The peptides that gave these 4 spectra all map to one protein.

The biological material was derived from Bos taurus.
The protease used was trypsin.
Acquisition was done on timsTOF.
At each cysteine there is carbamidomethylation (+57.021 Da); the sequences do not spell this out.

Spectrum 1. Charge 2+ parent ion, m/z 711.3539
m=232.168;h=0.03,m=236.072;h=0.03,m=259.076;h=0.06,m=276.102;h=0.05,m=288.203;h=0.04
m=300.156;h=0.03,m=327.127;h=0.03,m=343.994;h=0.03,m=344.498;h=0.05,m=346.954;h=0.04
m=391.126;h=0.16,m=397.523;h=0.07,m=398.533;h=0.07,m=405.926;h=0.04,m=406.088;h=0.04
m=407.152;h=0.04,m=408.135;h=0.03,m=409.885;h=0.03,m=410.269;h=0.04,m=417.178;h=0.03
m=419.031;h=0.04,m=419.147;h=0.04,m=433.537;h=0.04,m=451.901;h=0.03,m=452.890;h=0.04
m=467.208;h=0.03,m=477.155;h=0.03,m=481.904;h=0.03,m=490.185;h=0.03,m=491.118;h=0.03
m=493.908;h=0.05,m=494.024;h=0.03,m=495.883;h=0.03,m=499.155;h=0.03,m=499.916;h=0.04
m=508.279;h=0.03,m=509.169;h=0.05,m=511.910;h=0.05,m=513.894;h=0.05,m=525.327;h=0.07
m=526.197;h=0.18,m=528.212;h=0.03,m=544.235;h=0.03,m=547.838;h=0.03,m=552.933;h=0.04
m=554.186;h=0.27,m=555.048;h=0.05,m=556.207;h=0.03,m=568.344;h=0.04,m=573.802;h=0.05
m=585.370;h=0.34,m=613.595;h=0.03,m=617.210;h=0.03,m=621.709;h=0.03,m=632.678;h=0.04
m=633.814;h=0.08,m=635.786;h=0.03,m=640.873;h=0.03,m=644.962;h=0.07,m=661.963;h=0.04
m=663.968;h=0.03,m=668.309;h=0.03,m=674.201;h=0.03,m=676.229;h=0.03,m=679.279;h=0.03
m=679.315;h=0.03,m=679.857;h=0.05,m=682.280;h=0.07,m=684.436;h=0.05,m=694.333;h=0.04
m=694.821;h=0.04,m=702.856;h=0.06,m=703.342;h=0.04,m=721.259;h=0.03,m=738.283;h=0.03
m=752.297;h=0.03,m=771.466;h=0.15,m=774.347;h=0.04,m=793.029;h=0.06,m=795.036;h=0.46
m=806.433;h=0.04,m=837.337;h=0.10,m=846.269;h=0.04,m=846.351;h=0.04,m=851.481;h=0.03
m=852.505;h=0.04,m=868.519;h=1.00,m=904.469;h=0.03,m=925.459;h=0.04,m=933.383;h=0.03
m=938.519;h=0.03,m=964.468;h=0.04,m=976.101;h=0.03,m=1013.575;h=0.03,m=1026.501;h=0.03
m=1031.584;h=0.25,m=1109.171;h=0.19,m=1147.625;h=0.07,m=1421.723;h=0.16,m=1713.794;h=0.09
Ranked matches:
1. M[+15.9949]QDYPSVPTLVR | 0.99
Fragment annotation:
b2-NH3+	259.08
b2+	276.10
b3-CH4SO+	327.13
b3+	391.13
internal QDY	407.15
a4+	526.20
b4+	554.19
y5-NH3+	568.34
y10++	573.80
y5+	585.37
y6+	684.44
b6+	738.28
y7+	771.47
b7+	837.34
y8-NH3+	851.48
y8+	868.52
y9-H2O+	1013.58
y9+	1031.58

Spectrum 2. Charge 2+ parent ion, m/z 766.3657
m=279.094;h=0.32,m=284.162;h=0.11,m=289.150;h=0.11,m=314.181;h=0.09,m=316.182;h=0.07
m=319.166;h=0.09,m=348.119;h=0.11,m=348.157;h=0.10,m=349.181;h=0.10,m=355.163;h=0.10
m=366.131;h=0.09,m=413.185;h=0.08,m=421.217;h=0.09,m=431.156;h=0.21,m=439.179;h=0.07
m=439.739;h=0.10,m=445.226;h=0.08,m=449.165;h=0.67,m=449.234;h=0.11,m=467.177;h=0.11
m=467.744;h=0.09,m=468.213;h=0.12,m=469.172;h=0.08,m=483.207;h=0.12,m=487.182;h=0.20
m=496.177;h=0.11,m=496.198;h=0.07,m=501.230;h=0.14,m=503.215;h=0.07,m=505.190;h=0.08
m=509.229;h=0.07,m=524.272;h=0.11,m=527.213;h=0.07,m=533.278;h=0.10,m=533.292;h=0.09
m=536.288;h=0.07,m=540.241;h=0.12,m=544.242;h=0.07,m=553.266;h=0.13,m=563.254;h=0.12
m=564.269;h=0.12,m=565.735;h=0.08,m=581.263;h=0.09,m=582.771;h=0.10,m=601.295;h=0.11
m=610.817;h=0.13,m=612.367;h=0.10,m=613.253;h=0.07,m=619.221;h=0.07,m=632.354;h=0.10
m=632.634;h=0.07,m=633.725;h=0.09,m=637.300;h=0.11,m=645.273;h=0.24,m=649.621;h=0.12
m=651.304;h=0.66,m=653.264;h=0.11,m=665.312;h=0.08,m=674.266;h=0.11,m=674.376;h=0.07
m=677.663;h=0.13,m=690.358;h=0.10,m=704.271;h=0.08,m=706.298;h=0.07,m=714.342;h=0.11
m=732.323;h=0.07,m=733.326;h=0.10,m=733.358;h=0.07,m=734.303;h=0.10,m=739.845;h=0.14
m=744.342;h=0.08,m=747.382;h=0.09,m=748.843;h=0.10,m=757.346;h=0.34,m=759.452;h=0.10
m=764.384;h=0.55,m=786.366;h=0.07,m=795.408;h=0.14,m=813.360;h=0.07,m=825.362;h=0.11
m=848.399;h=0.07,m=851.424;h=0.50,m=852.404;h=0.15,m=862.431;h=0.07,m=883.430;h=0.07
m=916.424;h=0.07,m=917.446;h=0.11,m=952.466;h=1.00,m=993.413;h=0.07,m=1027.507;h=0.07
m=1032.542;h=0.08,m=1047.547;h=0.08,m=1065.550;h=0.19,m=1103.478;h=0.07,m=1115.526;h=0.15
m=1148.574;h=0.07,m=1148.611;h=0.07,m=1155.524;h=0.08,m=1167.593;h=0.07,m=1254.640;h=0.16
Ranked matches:
1. DYSTLTSLSSQSSR | 0.99
Fragment annotation:
b2+	279.09
b3-H2O+	348.12
y3+	349.18
b3+	366.13
a4+	439.18
b4-H2O+	449.17
b4+	467.18
y10-H2O++	524.27
y10++	533.28
y5+	564.27
y6+	651.30
p-H2O++	757.35
y7+	764.38
y8+	851.42
y9+	952.47
y10-H2O+	1047.55
y10+	1065.55
y11-H2O+	1148.57

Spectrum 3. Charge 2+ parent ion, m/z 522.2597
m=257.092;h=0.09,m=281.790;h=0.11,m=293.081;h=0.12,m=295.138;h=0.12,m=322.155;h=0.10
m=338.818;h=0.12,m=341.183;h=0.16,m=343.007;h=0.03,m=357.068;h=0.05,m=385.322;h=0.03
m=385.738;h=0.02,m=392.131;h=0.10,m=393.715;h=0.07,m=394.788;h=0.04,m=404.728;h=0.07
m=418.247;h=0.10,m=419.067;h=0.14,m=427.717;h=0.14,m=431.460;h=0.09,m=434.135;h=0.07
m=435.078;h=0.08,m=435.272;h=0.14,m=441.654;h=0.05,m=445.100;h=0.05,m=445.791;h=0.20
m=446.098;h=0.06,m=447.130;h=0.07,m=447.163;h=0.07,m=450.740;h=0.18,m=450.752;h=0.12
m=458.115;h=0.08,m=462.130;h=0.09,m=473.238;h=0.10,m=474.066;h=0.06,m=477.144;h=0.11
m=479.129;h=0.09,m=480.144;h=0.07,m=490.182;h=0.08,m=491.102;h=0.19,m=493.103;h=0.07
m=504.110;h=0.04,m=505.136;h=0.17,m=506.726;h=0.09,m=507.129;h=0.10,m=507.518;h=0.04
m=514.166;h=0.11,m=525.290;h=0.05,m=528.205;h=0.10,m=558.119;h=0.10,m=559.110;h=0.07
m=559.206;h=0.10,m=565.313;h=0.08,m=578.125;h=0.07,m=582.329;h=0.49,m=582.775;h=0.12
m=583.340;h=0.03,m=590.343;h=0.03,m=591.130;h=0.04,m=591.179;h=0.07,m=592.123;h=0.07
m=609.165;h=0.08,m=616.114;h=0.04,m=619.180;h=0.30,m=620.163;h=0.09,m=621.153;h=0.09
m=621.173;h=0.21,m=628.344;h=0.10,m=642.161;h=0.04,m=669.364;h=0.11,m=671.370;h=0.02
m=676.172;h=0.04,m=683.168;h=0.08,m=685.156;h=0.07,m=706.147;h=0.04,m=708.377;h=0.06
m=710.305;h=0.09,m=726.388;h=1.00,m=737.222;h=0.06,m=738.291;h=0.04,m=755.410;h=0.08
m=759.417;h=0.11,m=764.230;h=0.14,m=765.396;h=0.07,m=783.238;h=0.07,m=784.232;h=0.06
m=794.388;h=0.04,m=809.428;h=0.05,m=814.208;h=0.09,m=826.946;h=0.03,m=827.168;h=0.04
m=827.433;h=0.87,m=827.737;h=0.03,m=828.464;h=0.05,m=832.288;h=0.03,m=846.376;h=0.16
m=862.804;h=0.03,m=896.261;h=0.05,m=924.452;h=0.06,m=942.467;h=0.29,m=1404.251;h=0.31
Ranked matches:
1. TDTGSFFIR | 0.99
Fragment annotation:
y3-NH3+	418.25
y3+	435.27
y4-NH3+	565.31
y4+	582.33
y5+	669.36
y6-H2O+	708.38
y6+	726.39
b7-H2O+	738.29
y7-H2O+	809.43
y7+	827.43
y8-H2O+	924.45
y8+	942.47

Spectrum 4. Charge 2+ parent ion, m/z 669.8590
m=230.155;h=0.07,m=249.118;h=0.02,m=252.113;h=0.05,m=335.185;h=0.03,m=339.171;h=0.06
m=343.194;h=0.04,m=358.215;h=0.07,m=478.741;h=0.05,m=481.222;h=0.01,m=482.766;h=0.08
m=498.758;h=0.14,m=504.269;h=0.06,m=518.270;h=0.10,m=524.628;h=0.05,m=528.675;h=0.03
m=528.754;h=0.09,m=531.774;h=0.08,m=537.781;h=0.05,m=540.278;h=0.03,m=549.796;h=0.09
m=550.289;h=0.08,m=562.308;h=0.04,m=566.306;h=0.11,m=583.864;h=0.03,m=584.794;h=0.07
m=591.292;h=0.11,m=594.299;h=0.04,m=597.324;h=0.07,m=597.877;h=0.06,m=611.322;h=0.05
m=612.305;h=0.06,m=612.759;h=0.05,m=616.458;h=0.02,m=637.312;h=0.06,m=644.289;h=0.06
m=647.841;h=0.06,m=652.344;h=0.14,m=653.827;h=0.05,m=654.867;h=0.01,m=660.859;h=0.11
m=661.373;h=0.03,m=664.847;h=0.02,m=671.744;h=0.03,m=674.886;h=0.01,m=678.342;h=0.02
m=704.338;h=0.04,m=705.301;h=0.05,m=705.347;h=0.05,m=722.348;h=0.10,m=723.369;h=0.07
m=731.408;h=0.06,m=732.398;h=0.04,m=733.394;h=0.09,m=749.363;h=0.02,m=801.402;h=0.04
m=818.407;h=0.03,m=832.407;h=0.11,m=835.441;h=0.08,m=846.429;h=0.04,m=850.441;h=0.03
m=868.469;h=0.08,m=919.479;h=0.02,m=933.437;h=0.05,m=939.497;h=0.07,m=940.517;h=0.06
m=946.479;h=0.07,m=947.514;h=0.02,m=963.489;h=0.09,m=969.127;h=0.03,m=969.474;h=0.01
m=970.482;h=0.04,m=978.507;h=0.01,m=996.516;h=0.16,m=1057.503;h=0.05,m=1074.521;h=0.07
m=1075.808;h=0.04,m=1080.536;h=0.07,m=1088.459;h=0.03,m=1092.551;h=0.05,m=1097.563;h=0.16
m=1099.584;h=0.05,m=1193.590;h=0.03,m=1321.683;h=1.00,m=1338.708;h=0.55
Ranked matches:
1. QITGAHNLQQTK | 0.99
Fragment annotation:
b3+	343.19
y3-H2O+	358.22
y9++	498.76
y4+	504.27
b10-NH3++	537.78
y10-H2O++	540.28
b6-NH3+	591.29
y11-NH3++	597.32
p-H2O++	660.86
b7-H2O+	704.34
b7+	722.35
y6+	731.41
b8-NH3+	818.41
b8+	835.44
y7-H2O+	850.44
y7+	868.47
y8+	939.50
b9-NH3+	946.48
b9+	963.49
y9-H2O+	978.51
y9+	996.52
b10-NH3+	1074.52
y10-NH3+	1080.54
y10+	1097.56
p+	1338.71

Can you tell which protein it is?
Integrin beta (ITGB4, E1B864).